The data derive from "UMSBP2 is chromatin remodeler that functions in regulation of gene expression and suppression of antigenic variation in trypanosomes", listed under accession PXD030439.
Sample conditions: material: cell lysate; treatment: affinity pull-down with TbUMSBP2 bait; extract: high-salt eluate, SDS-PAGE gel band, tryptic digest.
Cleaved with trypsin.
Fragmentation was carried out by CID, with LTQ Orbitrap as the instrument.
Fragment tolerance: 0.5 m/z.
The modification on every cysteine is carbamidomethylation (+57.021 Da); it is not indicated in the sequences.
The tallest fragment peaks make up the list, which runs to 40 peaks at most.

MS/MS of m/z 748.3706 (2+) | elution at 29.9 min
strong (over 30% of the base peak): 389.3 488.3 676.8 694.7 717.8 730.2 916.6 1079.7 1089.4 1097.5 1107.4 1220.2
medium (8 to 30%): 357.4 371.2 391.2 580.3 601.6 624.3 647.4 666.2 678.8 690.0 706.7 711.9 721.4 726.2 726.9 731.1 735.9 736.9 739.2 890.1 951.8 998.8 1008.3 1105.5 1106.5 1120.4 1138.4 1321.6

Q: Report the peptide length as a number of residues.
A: Residues: 13.

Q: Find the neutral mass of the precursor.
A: 1494.727 Da, which is the difference m/z − 1.00728 multiplied by 2.

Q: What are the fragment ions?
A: {"371.2": "y3-H2O+", "389.3": "y3+", "488.3": "y4+", "580.3": "b5+", "601.6": "y5+", "730.2": "y6+", "731.1": "y6+ M+1", "739.2": "prec-H2O++", "916.6": "y8+", "1008.3": "b9+", "1079.7": "y9+", "1089.4": "b10-H2O+", "1107.4": "b10+", "1321.6": "b12+"}

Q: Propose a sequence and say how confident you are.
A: ASEEYGEELVLTR, probability 99%

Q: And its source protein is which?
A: CYTH domain-containing protein (Tb10.61.1110, Q387X8), residues 144 to 156.

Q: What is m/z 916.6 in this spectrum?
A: That peak, m/z 916.6, is y8+: the last 8 residues (GEELVLTR), charge 1+.

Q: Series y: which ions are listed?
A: y3, y4, y5, y6, y8 and y9.

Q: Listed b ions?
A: b5, b9, b10 and b12.